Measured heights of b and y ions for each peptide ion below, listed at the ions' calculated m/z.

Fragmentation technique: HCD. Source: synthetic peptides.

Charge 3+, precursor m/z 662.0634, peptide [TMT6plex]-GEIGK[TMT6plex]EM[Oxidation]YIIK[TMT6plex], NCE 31
287.192: 140 b1
376.276: 1000 y1
416.234: 620 b2
472.302: 440 b5(2+)
489.360: 880 y2
529.318: 320 b3
536.824: 980 b6(2+)
602.444: 470 y3
610.341: 530 b7(2+)
691.873: 530 b8(2+)
699.925: 110 y7(2+)
728.436: 280 y8(2+)
748.415: 750 b9(2+)
765.507: 490 y4
784.978: 360 y9(2+)
804.957: 460 b10(2+)
912.543: 200 y5
1041.585: 110 y6
1608.907: 120 b10

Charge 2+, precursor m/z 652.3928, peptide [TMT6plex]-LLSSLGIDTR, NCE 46
175.119: 260 y1
276.167: 1000 y2
343.254: 280 b1
391.194: 10 y3
456.338: 120 b2
543.370: 110 b3
561.299: 20 y5
630.402: 140 b4
674.383: 10 y6
743.486: 40 b5
761.415: 10 y7
800.508: 90 b6
848.447: 20 y8
961.531: 20 y9
1028.619: 10 b8

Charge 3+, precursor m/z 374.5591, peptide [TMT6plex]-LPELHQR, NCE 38
175.119: 240 y1
220.622: 280 y3(2+)
277.164: 10 y4(2+)
303.178: 350 y2
343.254: 1000 b1
390.212: 20 y6(2+)
440.236: 350 y3
440.307: 50 b2
553.320: 110 y4
569.350: 340 b3
682.363: 30 y5
779.416: 20 y6

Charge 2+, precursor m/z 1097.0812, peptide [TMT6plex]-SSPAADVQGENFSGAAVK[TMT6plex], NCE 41
317.202: 420 b1
376.276: 580 y1
404.234: 500 b2
475.344: 300 y2
501.287: 30 b3
546.381: 240 y3
572.324: 280 b4
617.418: 80 y4
643.361: 140 b5
674.440: 180 y5
758.388: 1000 b6
761.472: 150 y6
857.457: 160 b7
908.540: 80 y7
985.515: 100 b8
1022.583: 60 y8
1042.537: 40 b9
1151.626: 20 y9
1171.579: 40 b10
1208.647: 50 y10
1285.622: 40 b11

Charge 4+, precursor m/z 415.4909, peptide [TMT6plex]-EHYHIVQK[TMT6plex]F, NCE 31
166.086: 200 y1
248.639: 20 b2(2+)
330.171: 10 b3(2+)
359.213: 50 b1
398.701: 1000 b4(2+)
455.243: 350 b5(2+)
496.272: 220 b2
498.626: 50 b8(3+)
504.777: 130 b6(2+)
523.344: 320 y2
568.806: 50 b7(2+)
651.403: 60 y3
659.335: 500 b3
796.394: 150 b4
909.478: 10 b5

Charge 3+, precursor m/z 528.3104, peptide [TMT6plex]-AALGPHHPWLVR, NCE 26
175.119: 90 y1
335.705: 80 y5(2+)
372.244: 20 b2
387.271: 20 y3
388.734: 340 b6(2+)
404.235: 240 y6(2+)
457.264: 520 b7(2+)
485.328: 20 b3
505.790: 20 b8(2+)
521.291: 30 y8(2+)
542.350: 140 b4
549.801: 20 y9(2+)
573.351: 40 y4
598.830: 20 b9(2+)
639.403: 30 b5
641.862: 10 y11(2+)
655.372: 50 b10(2+)
670.404: 1000 y5
704.906: 60 b11(2+)
776.462: 430 b6
807.462: 140 y6
913.521: 40 b7
944.521: 20 y7

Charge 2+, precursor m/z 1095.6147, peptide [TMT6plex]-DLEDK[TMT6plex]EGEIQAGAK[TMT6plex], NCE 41
345.197: 700 b1
376.276: 1000 y1
447.313: 160 y2
458.281: 170 b2
504.334: 820 y3
575.371: 560 y4
587.324: 190 b3
702.351: 820 b4
703.430: 240 y5
744.943: 760 y10(2+)
808.433: 200 b10(2+)
816.514: 160 y6
923.520: 440 y13(2+)
1059.609: 190 b5
1188.651: 170 b6
1374.715: 490 b8

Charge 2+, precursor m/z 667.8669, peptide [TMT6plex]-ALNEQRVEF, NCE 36
166.086: 143 y1
301.207: 500 b1
414.291: 405 b2
471.272: 595 b6(2+)
520.806: 167 b7(2+)
528.334: 571 b3
550.298: 95 y4
585.327: 405 b8(2+)
657.377: 1000 b4
678.357: 833 y5
785.435: 357 b5
807.400: 95 y6
921.442: 262 y7
1034.526: 428 y8

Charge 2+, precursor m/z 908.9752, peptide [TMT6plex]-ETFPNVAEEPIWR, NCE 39
175.119: 560 y1
359.213: 870 b1
361.198: 160 y2
460.260: 1000 b2
571.335: 1000 y4
607.329: 610 b3
700.378: 270 y5
704.382: 30 b4
818.425: 320 b5
829.420: 50 y6
900.457: 170 y7
917.493: 110 b6
988.530: 90 b7
999.526: 70 y8
1117.573: 90 b8
1210.621: 300 y10
1246.615: 100 b9
1357.690: 50 y11
1458.738: 60 y12
1642.831: 40 b12

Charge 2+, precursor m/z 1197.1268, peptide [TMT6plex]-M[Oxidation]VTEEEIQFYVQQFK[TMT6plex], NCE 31
376.276: 560 y1
377.206: 300 b1
476.274: 230 b2
523.344: 490 y2
577.322: 140 b3
651.403: 500 y3
706.364: 220 b4
779.461: 760 y4
835.407: 170 b5
878.530: 400 y5
964.449: 310 b6
1041.593: 490 y6
1077.534: 320 b7
1188.661: 1000 y7
1205.592: 250 b8
1316.720: 520 y8
1352.661: 170 b9
1429.804: 250 y9
1515.724: 120 b10
1558.847: 190 y10
1614.792: 140 b11
1687.889: 150 y11
1742.851: 50 b12
1816.932: 100 y12
1870.909: 20 b13
1917.980: 130 y13

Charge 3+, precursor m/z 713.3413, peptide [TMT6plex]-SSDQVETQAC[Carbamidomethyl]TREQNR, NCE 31
175.119: 390 y1
289.162: 50 y2
317.202: 140 b1
351.686: 30 y5(2+)
402.210: 90 y6(2+)
404.234: 60 b2
417.220: 310 y3
517.743: 40 y8(2+)
519.261: 770 b3
546.263: 110 y4
581.773: 40 y9(2+)
632.297: 1000 y10(2+)
647.320: 520 b4
696.818: 80 y11(2+)
746.388: 400 b5
796.880: 110 b12(2+)
810.381: 800 y13(2+)
861.402: 260 b13(2+)
867.895: 50 y14(2+)
875.431: 420 b6
911.411: 130 y15(2+)
925.431: 80 b14(2+)
976.478: 70 b7
982.453: 330 b15(2+)

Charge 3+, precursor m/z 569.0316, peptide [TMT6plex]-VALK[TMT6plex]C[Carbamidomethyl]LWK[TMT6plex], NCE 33
329.239: 770 b1
376.276: 600 y1
400.276: 290 b2
435.812: 530 b4(2+)
513.360: 180 b3
515.828: 590 b5(2+)
562.355: 570 y2
572.370: 710 b6(2+)
596.867: 340 y5(2+)
653.409: 270 y6(2+)
665.409: 270 b7(2+)
675.439: 160 y3
688.928: 1000 y7(2+)
835.470: 190 y4
1143.732: 10 b6

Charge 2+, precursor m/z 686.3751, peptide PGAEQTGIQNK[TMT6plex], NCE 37
155.081: 530 b2
226.119: 790 b3
355.161: 680 b4
376.276: 390 y1
483.220: 170 b5
490.319: 540 y2
618.377: 820 y3
641.289: 200 b7
731.461: 330 y4
788.483: 1000 y5
889.530: 840 y6
1017.589: 270 y7